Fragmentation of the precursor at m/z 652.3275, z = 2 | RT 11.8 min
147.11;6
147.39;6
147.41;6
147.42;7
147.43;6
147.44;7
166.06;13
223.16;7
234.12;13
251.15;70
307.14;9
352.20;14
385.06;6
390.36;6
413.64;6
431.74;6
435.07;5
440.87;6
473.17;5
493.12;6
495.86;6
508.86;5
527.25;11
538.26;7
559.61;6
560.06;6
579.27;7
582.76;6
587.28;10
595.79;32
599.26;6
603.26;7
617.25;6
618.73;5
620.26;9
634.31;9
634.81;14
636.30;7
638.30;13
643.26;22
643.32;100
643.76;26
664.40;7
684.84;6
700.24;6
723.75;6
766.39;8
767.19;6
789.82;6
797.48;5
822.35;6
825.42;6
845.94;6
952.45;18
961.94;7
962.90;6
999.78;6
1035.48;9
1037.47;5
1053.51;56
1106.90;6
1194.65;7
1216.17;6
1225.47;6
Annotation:
147.11 y1 +K
307.14 y2 +C[+57.0215]
638.30 y5 +PYA
766.39 y6 +K
952.45 y8 +GE
1053.51 y9 +T
527.25 y9++
595.79 y10++ +H
251.15 b2 +LH
352.20 b3 +T
538.26 b5 +GE
579.27 b10++
1035.48 y9-H2O
223.16 a2
643.32 precursor-H2O++
Suggested sequence: LHTGEKPYAC[+57.0215]K
Chance of being right: 99%
Theoretical neutral mass: 1302.6391 Da
Share of listed intensity explained: 51%
Neutral mass: 1302.640 Da
Stretches of unproven order: G4-E5, P7-A9

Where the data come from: The sample: run type: standard. Peptides were fragmented with HCD. No biological sample was used; the peptides were synthesised.